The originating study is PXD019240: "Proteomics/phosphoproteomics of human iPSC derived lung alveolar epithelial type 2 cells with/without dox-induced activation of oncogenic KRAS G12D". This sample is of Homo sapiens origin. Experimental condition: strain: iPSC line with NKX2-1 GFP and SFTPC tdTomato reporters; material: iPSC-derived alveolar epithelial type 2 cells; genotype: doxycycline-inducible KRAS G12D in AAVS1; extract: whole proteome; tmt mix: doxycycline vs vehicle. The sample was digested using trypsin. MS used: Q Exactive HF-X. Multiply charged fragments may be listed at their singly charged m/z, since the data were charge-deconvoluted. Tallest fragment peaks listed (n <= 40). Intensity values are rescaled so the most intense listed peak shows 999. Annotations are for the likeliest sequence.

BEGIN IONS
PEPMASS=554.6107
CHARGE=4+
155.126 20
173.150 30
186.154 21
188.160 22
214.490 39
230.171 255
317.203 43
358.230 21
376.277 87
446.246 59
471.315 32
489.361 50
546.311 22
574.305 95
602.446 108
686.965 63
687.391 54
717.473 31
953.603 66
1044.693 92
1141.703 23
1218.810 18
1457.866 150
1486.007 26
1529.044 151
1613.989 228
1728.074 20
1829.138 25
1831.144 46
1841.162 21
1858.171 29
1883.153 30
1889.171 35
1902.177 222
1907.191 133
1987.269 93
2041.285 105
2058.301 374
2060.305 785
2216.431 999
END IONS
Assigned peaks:
ion	m/z
cleaved tag	230.171
b1	317.203
y1	376.277
b2	446.246
y2	489.361
a3	546.311
b3	574.305
y3	602.446
b4	687.391
y4	717.473
b6	1141.703
y7	1529.044
b8	1613.989
Rank 1: [TMT6plex]-SEQLPK[TMT6plex]K[TMT6plex]DIIK[TMT6plex] (0.99)
Molecular formula: C90[13C]16H183N19[15N]4O26; Monoisotopic mass: 2214.4123 Da; Error: +0.6 ppm; Bond coverage: 9 of 10; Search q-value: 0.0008; Source protein: Peptidyl-prolyl cis-trans isomerase FKBP3 (FKBP3, Q00688); Species: Homo sapiens; Measured neutral mass: 2214.414 Da